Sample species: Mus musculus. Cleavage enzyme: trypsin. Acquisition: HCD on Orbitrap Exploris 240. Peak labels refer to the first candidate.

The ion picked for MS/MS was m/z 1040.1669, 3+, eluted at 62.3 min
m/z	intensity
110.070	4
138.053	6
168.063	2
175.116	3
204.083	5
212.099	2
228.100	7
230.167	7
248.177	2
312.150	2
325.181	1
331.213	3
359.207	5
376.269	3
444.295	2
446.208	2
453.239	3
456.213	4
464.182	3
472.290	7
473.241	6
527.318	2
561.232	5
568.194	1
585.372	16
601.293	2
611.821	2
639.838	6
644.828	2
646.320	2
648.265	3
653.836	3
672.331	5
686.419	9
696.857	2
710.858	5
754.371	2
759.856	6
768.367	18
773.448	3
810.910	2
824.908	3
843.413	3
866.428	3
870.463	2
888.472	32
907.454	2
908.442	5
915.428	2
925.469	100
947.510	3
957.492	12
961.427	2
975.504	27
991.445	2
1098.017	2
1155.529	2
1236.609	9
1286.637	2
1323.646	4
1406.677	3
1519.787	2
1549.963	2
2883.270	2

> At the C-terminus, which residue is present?
R, that is, arginine.

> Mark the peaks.
  175.116 y1
  473.241 y4
  601.293 y5
  672.331 y6
  925.469 y9
  1236.609 y12
  1323.646 y13
  359.207 b1
  472.290 b2
  585.372 b3
  686.419 b4
  773.448 b5
  888.472 b6
  975.504 b7
  653.836 b10^2+
  710.858 b11^2+
  768.367 b12^2+
  824.908 b13^2+
  456.213 y4-NH3
  754.371 y7-NH3
  907.454 y9-H2O
  908.442 y9-NH3
  1406.677 y14-CH4SO
  870.463 b6-H2O
  957.492 b7-H2O
  644.828 b10-H2O^2+
  759.856 b12-NH3^2+
  331.213 a1
  444.295 a2
  947.510 a7
  212.099 internal PN
  312.150 internal PVD
  325.181 internal PGVA
  446.208 internal PPHN
  453.239 internal PGVAQ
  464.182 internal PHND
  561.232 internal PPHND
  110.070 Imm-H
  230.167 whole tag

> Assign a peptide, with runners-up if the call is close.
[TMT6plex]-ELLTSDSPPHNDIM[Oxidation]SPVDPGVAQPNSR
ID confidence: 99%

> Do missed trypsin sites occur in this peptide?
No missed sites.

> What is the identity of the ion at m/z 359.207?
m/z 359.207 is assigned as b1, that is, the first residue (E), charge 1+.

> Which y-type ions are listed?
y1, y4, y5, y6, y9, y12 and y13.